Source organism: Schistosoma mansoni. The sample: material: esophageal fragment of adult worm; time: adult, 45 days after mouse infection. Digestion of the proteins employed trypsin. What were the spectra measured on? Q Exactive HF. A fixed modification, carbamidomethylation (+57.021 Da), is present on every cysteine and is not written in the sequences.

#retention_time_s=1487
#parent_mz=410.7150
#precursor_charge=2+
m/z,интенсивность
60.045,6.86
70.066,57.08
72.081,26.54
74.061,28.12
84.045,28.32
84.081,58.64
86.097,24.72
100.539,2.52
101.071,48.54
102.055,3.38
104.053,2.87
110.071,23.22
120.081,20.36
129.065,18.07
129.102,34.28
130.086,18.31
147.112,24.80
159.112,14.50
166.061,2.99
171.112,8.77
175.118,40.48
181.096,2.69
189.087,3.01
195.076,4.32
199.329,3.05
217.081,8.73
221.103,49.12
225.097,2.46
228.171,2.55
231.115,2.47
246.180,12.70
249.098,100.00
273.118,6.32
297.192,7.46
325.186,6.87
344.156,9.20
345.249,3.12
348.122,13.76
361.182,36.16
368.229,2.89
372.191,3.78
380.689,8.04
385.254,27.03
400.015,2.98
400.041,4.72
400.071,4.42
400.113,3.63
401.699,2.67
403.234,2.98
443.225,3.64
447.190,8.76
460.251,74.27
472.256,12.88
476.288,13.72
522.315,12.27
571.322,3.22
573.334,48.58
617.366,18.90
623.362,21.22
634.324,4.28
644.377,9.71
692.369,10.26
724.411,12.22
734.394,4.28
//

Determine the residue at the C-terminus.
That is lysine (K).

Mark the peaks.
m/z 147.112: y1 +K
m/z 246.180: y2 +V
m/z 345.249: y3 +V
m/z 476.288: y4 +M
m/z 692.369: y6 +SE
m/z 129.065: b2 +GA
m/z 129.102: y1-H2O
m/z 130.086: y1-NH3
m/z 228.171: y2-H2O
m/z 101.071: a2
m/z 60.045: Imm-S
m/z 72.081: Imm-V
m/z 84.045: Imm-E-H2O
m/z 84.081: Imm-K-NH3
m/z 102.055: Imm-E
m/z 104.053: Imm-M

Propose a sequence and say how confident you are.
GASEMVVK
Estimated confidence: 99%

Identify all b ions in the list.
b2.

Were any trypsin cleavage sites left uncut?
None.

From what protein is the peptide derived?
Calcium-transporting ATPase (A0A5K4F3X6), residues 591 to 598; it is shared, with other genes numbering 2.

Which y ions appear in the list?
y1, y2, y3, y4 and y6.